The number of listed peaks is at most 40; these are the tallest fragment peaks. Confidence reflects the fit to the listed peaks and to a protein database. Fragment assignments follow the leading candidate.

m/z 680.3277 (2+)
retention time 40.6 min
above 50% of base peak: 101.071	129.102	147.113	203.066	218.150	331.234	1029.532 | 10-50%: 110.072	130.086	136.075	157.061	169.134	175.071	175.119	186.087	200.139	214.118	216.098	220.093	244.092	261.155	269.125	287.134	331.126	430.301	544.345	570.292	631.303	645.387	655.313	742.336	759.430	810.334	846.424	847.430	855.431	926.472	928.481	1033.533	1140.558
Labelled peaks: {"129.102": "y1-H2O", "147.113": "y1", "926.472": "y9", "186.087": "b2", "130.086": "y1-NH3", "110.072": "Imm-H", "855.431": "y8", "287.134": "b3", "269.125": "b3-H2O", "261.155": "y2", "655.313": "y6"}
Candidate peptides:
- ANTFAISGHAENK, probable
Elemental formula: C58H90N18O20 | Monoisotopic mass: 1358.6579 Da | Matched intensity: 30% | Precursor neutral mass: 1358.641 Da | Specificity: one end was not made by the enzyme | Order not shown by the fragments: A1-N2, I6-S7, G8-E11

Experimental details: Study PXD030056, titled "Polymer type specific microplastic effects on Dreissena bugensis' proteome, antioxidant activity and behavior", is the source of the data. The sample under study is from Dreissena rostriformis bugensis. Digestive gland lysed in urea/thiourea/CHAPS buffer, sonicated, reduced, alkylated and trypsin-digested in solution; nano-LC on PepMap C18 (50 cm) with 170 min gradient; Q Exactive HF-X data-dependent acquisition, top 15. Conditions of this sample: material: digestive gland. Proteins were digested with trypsin. The mass spectrometer was Q Exactive HF-X.